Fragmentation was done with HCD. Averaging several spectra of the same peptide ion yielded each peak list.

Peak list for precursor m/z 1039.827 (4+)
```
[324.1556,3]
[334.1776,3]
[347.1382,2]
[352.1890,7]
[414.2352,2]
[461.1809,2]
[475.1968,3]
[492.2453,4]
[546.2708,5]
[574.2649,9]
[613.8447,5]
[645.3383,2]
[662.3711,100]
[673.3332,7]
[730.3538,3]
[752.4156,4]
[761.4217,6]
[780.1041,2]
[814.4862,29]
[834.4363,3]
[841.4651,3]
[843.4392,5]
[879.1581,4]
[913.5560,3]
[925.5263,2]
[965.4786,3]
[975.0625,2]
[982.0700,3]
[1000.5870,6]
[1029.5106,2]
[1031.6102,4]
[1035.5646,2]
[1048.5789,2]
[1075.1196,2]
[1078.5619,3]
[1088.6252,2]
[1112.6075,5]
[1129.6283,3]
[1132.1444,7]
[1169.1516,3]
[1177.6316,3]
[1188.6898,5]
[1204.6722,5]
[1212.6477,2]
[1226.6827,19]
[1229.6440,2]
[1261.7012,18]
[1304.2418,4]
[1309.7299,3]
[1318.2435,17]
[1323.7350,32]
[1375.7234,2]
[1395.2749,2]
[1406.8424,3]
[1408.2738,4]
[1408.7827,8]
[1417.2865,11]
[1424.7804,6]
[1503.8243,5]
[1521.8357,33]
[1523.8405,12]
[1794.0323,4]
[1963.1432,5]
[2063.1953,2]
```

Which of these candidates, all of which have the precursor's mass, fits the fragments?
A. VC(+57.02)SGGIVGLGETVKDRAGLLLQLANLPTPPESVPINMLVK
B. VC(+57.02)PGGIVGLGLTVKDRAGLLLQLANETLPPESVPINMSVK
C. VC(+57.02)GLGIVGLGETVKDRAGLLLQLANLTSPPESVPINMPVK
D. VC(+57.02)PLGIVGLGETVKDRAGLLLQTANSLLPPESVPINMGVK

Option A, VC(+57.02)SGGIVGLGETVKDRAGLLLQLANLPTPPESVPINMLVK. Totals of matched b and y ions: 27 for A, 0 for B, 0 for C and 2 for D.

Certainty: confident
Peak annotations:
| m/z | ion |
|---|---|
| 324.1556 | int PPE |
| 347.1382 | b3 |
| 461.1809 | b5 |
| 546.2708 | a6 |
| 574.2649 | b6 |
| 613.8447 | y11^2+ |
| 645.3383 | a7 |
| 662.3711 | y12^2+ |
| 673.3332 | b7 |
| 730.3538 | b8 |
| 752.4156 | y14-18^2+ |
| 761.4217 | y14^2+ |
| 814.4862 | y7 |
| 841.4651 | b25^3+ |
| 843.4392 | b9 |
| 879.1581 | b26^3+ |
| 913.5560 | y8 |
| 975.0625 | y38^4+ |
| 1000.5870 | y9 |
| 1029.5106 | b11 |
| 1035.5646 | parent-17^4+ |
| 1048.5789 | b21^2+ |
| 1112.6075 | b22^2+ |
| 1129.6283 | y10 |
| 1169.1516 | b23^2+ |
| 1204.6722 | b24^2+ |
| 1226.6827 | y11 |
| 1261.7012 | b25^2+ |
| 1309.7299 | b26-17^2+ |
| 1318.2435 | b26^2+ |
| 1323.7350 | y12 |
| 1408.2738 | b28-18^2+ |
| 1408.7827 | b28-17^2+ |
| 1417.2865 | b28^2+ |
| 1424.7804 | y13 |
| 1503.8243 | y14-18 |
| 1521.8357 | y14 |